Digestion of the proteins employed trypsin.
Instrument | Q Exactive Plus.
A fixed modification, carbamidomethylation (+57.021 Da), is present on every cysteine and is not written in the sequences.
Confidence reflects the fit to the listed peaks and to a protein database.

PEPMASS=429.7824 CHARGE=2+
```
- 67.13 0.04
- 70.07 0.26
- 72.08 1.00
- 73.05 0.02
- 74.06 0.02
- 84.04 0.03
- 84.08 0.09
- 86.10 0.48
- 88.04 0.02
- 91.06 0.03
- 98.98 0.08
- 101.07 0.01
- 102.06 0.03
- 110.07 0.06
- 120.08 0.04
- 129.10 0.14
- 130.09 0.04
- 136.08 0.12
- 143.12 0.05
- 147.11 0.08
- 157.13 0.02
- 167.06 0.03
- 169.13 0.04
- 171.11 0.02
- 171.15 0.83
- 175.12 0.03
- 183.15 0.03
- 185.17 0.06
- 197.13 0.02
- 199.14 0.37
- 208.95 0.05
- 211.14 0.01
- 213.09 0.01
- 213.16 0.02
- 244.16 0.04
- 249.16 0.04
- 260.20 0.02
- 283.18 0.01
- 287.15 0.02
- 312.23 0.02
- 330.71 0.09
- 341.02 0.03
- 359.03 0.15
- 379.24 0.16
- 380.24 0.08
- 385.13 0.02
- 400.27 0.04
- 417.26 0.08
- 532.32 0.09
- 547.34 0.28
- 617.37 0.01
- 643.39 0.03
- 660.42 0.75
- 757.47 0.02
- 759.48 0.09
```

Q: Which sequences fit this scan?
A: VVLFRPK
Match confidence: 98%

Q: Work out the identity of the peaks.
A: 70.07 (immonium P) | 72.08 (immonium V) | 84.08 (immonium K-NH3) | 86.10 (immonium L/I) | 120.08 (immonium F) | 129.10 (y1-H2O) | 130.09 (y1-NH3) | 147.11 (y1) | 171.15 (a2) | 185.17 (int VL-CO) | 199.14 (b2) | 213.16 (int VL) | 244.16 (y2) | 312.23 (b3) | 330.71 (y5++) | 380.24 (y6++) | 400.27 (y3) | 417.26 (int LFR) | 547.34 (y4) | 643.39 (y5-NH3) | 660.42 (y5) | 759.48 (y6)

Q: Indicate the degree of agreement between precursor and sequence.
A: The deviation from the calculated m/z of 429.7816 is +1.8 ppm.

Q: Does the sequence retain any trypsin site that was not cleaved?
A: No, none.

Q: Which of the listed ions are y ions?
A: y1, y2, y3, y4, y5 and y6.